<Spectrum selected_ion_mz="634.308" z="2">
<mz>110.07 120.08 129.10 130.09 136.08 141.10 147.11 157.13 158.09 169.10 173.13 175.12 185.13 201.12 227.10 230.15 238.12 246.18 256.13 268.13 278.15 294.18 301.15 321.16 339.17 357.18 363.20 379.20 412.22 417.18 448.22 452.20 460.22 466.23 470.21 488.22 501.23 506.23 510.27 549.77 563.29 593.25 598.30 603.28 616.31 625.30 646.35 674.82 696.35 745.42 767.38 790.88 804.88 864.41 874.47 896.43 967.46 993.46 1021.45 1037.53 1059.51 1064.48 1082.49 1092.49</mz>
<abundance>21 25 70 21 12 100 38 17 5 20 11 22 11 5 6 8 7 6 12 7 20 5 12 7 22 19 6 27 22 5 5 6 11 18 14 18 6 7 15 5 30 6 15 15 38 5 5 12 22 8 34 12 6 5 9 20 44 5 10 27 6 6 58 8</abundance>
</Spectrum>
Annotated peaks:
y1 +R: 175.12
y3 +TS: 363.20
y4 +F: 510.27
y5 +W: 696.35
y6 +A: 767.38
y7 +E: 896.43
y8 +A: 967.46
y9 +D: 1082.49
b2 +K(cam)D: 301.15
b4 +AE: 501.23
y1-17: 158.09
y9-18: 1064.48
prec-18^2: 625.30
immonium F: 120.08
Putative peptide: K(cam)DAEAWFTSR
Est. probability: 0.70
Not ruled out: (cam)-KDAEAWFTSR (confidence 0.20)
Positional isomers that this scan does not fully resolve.
Source protein: Keratin, type I cytoskeletal 19 (KRT19, P08727); Species: Homo sapiens; Precursor neutral mass: 1266.601 Da

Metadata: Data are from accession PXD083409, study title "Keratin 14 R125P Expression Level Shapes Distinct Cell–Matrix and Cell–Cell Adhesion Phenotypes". Sample from Homo sapiens. The sample: material: integrin adhesion complexes from keratinocytes; time: 72 h culture; extract: DTBP-crosslinked integrin adhesion complex isolation, in-gel trypsin digestion. Peptides were generated by digestion with trypsin. These spectra were measured on Q Exactive HF.